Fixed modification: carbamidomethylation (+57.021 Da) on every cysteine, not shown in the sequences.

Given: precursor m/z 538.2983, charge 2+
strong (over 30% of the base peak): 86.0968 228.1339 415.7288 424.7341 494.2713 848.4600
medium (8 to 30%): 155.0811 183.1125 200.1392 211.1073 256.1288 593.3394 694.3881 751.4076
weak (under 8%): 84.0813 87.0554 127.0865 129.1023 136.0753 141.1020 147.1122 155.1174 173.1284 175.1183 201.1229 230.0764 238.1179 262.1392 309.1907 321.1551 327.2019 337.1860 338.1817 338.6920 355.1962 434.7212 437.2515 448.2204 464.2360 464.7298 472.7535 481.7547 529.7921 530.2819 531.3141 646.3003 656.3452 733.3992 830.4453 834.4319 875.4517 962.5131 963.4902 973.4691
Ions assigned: y1 = 175.1183; y2 = 338.1817; y3 = 437.2515; y4 = 494.2713; y5 = 593.3394; y6 = 694.3881; y7 = 751.4076; y8 = 848.4600; y8^2 = 424.7341; y9^2 = 481.7547; b2 = 228.1339; y2-17 = 321.1551; y6-18^2 = 338.6920; y7-18 = 733.3992; y8-18 = 830.4453; y8-18^2 = 415.7288; y9-18^2 = 472.7535; b2-17 = 211.1073; a2 = 200.1392; internal PG-28 = 127.0865; internal PG = 155.0811; internal TV-28 = 173.1284; internal TV-18 = 183.1125; internal TV = 201.1229; internal PGT-18 = 238.1179; internal PGT = 256.1288; internal PGTV = 355.1962; imm L/I = 86.0968; imm N = 87.0554; imm Y = 136.0753
Top hit: INPGTVGVYR (99%)
Formula: C48H78N14O14
Error: -0.1 ppm
Matched intensity: 90%
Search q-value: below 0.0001
From protein: Aminopeptidase (NEZAVI_LOCUS7688, A0A9P0MPH8)
Residues: 620-629
Measured neutral mass: 1074.582 Da
Order not shown by the fragments: none

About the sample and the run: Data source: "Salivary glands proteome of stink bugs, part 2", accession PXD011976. Species: Nezara viridula. Sample conditions: material: salivary glands; sex and stage: mature female; extract: soluble protein extract, trypsin digest. Proteins were subjected to digestion with trypsin. Source instrument: Q Exactive Plus.